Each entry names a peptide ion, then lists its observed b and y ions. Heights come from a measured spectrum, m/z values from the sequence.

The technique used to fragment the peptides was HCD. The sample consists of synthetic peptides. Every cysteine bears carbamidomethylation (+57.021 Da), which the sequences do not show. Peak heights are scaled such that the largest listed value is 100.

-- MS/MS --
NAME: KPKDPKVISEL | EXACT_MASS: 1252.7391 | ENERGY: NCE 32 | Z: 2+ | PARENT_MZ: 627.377
mz	Int.	ion
132.102	18	y1
226.155	74	b2
261.145	12	y2
347.716	6	b6(2+)
348.177	32	y3
354.250	12	b3
397.250	18	b7(2+)
453.792	44	b8(2+)
461.261	12	y4
469.277	74	b4
497.308	26	b9(2+)
561.830	62	b10(2+)
563.329	35	y10(2+)
566.330	6	b5
694.425	18	b6
785.477	100	y7
793.493	44	b7
900.504	15	y8
906.577	74	b8
993.609	15	b9
1028.599	32	y9
1125.651	53	y10

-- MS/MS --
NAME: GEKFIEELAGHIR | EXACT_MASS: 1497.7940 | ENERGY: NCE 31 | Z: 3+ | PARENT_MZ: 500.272
mz	Int.	ion
175.119	13	y1
187.071	6	b2
213.135	10	y3(2+)
241.645	14	y4(2+)
277.164	24	y5(2+)
288.203	11	y2
315.166	4	b3
333.706	13	y6(2+)
352.684	2	b6(2+)
398.227	4	y7(2+)
417.206	5	b7(2+)
425.262	13	y3
462.235	11	b4
462.749	6	y8(2+)
473.748	2	b8(2+)
482.283	77	y4
553.320	100	y5
575.319	14	b5
592.825	16	y10(2+)
606.306	1	b11(2+)
656.872	16	y11(2+)
666.405	26	y6
704.361	15	b6
795.447	16	y7
833.404	34	b7
924.490	17	y8
946.488	7	b8
1037.574	3	y9
1184.642	1	y10

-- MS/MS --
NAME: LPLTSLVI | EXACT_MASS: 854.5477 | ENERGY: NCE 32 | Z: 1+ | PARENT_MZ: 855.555
mz	Int.	ion
211.144	77	b2
231.170	19	y2
324.228	31	b3
425.276	38	b4
512.308	100	b5
625.392	53	b6
724.460	38	b7
742.471	17	y7

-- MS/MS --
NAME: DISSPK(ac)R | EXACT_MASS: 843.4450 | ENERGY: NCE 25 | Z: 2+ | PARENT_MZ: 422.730
mz	Int.	ion
175.119	2	y1
229.118	20	b2
308.674	1	y5(2+)
316.150	3	b3
442.277	16	y3
529.309	14	y4
616.341	100	y5

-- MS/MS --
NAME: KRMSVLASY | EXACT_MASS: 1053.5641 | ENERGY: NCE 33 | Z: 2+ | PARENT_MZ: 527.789
mz	Int.	ion
182.081	93	y1
269.113	100	y2
285.203	3	b2
301.676	2	b5(2+)
340.150	5	y3
358.218	7	b6(2+)
393.736	11	b7(2+)
416.244	2	b3
437.252	14	b8(2+)
503.276	4	b4
602.344	29	b5
715.428	68	b6
786.465	96	b7
873.497	24	b8
926.476	1	y8

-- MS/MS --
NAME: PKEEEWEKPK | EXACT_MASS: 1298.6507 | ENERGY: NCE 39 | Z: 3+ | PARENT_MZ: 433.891
mz	Int.	ion
147.113	19	y1
226.155	48	b2
244.166	100	y2
307.145	1	b5(2+)
355.198	13	b3
372.261	19	y3
501.303	14	y4
613.283	4	b5
687.382	7	y5
799.362	2	b6
816.425	2	y6
928.405	2	b7
945.468	2	y7
1074.510	2	y8

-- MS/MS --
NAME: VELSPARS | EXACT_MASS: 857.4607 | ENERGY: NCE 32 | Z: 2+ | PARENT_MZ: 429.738
mz	Int.	ion
215.624	8	y4(2+)
229.118	41	b2
262.151	2	y2
333.188	3	y3
342.202	4	b3
429.234	12	b4
430.241	100	y4
517.273	42	y5
630.357	82	y6
759.400	28	y7

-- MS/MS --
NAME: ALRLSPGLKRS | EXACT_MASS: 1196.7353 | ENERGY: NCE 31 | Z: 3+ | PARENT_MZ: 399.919
mz	Int.	ion
185.128	6	b2
195.627	3	y3(2+)
252.169	10	y4(2+)
262.151	10	y2
271.176	12	b5(2+)
280.679	4	y5(2+)
319.703	7	b6(2+)
329.206	68	y6(2+)
341.230	24	b3
348.214	9	b7(2+)
372.722	6	y7(2+)
390.246	65	y3
429.264	4	y8(2+)
454.314	12	b4
503.330	37	y4
507.314	17	y9(2+)
541.346	100	b5
560.352	99	y5
563.856	23	y10(2+)
657.404	48	y6
695.420	45	b7
744.436	3	y7

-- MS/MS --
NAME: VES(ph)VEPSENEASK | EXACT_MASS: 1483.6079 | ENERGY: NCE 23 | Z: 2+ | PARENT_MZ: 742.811
mz	Int.	ion
147.113	1	y1
229.118	10	b2
234.145	3	y2
305.182	2	y3
396.117	8	b3
431.201	2	y8(2+)
434.225	1	y4
495.185	2	b4
548.267	3	y5
624.228	33	b5
628.756	1	y11(2+)
677.310	2	y6
693.277	4	y12(2+)
721.280	1	b6
764.342	3	y7
861.395	100	y8
937.355	1	b8
990.437	30	y9
1089.506	4	y10
1180.441	1	b10
1251.478	1	b11
1256.504	10	y11